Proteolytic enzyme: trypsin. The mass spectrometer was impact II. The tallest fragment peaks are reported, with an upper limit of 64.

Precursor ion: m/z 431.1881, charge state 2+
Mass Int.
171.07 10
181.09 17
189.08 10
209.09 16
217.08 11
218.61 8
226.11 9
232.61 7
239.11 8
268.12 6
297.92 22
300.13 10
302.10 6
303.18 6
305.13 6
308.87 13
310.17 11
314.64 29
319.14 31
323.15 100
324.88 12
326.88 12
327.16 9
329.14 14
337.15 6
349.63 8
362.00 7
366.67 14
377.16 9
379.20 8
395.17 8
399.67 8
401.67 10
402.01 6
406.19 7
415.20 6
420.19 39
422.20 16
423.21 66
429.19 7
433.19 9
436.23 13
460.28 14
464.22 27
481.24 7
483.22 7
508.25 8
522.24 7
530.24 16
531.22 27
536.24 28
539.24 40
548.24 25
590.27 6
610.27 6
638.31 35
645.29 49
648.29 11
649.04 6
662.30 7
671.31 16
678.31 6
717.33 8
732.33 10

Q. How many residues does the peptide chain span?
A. Its length is 7 residues.

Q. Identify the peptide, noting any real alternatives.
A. {"ESPQTHY": "98%"}

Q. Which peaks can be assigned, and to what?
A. 323.15 [y5++], 645.29 [y5], 420.19 [y3], 319.14 [y2], 314.64 [y5-NH3++], 464.22 [PQTH internal], 531.22 [y4-NH3], 548.24 [y4], 530.24 [y4-H2O], 366.67 [y6++], 217.08 [b2], 732.33 [y6], 327.16 [PQT internal]

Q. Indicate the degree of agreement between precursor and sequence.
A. theoretical_mz=431.1905; error=-5.6 ppm.

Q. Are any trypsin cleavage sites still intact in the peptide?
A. It has none.

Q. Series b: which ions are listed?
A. b2.